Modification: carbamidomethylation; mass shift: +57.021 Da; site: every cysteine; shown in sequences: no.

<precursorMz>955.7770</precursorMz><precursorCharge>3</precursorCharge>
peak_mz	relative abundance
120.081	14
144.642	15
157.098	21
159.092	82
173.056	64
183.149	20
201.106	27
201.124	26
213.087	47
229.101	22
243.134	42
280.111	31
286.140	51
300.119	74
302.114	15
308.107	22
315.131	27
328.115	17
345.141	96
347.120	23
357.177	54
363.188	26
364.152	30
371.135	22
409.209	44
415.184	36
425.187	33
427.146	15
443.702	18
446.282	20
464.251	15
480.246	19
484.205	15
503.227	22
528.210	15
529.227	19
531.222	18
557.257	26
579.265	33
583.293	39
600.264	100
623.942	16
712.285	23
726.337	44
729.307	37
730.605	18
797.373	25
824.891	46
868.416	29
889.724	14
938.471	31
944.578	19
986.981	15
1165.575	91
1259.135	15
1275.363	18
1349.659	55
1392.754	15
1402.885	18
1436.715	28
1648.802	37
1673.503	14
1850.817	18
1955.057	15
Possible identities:
  [+43.0058]-ELENAEFIPMPDSPSPLSAAFSESEK [very high, 99%]
Elemental formula: C125H189N29O46S; Calculated mass: 2864.3062 Da; Bond coverage: 14 of 25; From protein: Serine/threonine-protein kinase Nek9 (NEK9, Q8TD19); Protein positions: 815-840; Organism: Homo sapiens; Precursor neutral mass: 2864.309 Da
Marked peaks: F immonium 120.081; b1 173.056; int. PM-CO 201.106; int. LS 201.124; int. PD 213.087; int. PM 229.101; int. LE 243.134; b2 286.140; int. PDS 300.119; int. ENA 315.131; int. LEN 357.177; y3 363.188; int. FSE 364.152; b3 415.184; int. PDSPS 484.205; int. PMPDS 528.210; b4 529.227; y5 579.265; y11^2 583.293; b5 600.264; b6-NH3 712.285; y6 726.337; b6 729.307; y7 797.373; y16^2 824.891; y8 868.416; y19-NH3^2 986.981; y11 1165.575; y13 1349.659

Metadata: This sample is of Homo sapiens origin. Conditions of this sample: clinical group: histologically normal; time: adult; material: monocytes; extract: basic reversed-phase peptide fractionation; method: basic reversed-phase fractionation, LTQ Orbitrap Elite; fraction: 11. Cleavage enzyme: trypsin. MS2 fragmentation method: HCD.